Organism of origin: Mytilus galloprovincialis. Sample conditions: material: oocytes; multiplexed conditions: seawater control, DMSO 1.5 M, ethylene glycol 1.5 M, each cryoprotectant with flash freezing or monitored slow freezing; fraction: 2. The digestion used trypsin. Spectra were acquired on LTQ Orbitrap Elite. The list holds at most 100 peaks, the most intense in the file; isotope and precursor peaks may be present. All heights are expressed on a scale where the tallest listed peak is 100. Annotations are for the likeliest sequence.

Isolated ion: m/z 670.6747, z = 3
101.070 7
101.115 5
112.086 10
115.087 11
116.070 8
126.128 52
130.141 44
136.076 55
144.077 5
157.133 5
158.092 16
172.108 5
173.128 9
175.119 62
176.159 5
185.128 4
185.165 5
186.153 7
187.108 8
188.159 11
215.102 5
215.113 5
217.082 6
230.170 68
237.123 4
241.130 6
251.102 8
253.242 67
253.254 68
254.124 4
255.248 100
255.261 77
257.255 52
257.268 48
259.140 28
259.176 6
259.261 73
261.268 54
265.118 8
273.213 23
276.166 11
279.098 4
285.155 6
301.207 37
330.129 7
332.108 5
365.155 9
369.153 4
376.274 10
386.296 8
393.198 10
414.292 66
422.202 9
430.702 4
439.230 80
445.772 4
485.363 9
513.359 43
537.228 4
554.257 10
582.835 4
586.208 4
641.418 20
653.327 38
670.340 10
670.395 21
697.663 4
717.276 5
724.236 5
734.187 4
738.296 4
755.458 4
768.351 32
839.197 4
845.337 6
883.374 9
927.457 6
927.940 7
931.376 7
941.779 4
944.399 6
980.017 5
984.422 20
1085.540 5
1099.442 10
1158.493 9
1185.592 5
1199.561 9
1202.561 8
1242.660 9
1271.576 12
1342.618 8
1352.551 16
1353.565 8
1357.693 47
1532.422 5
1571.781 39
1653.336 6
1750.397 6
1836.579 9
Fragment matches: 439.230 y3, 230.170 cleaved tag, 414.292 b2, 175.119 y1, 136.076 imm Y, 126.128 reporter ion, 1357.693 b11, 130.141 reporter ion, 513.359 b3, 1571.781 b13, 653.327 y5, 301.207 b1, 768.351 y6, 259.140 y2-NH3, 273.213 a1, 984.422 y8, 641.418 b4, 158.092 y1-NH3, 276.166 y2, 554.257 y4, 112.086 imm R-NH3, 1099.442 y9, 485.363 a3, 883.374 y7, 1242.660 b10, 422.202 y3-NH3, 187.108 int(DV-CO), 251.102 int(DY-CO), 386.296 a2, 265.118 int(YT), 101.070 imm Q, 330.129 int(DDV), 217.082 int(DT), 285.155 int(VQG), 332.108 int(DTD), 215.102 int(DV), 755.458 b6, 537.228 y4-NH3, 279.098 int(DY), 237.123 int(YT-CO)
Potential peptides:
1. (+229.16)-ALVQGGRDTDDVDYTR - 0.99
Mods: a TMT 6/10/11-plex tag on the N-terminus
Precursor mass error: +0.3 ppm
Bonds covered: 14 of 15
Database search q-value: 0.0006
Organism: Mytilus galloprovincialis
Order not fixed by the main ion series: none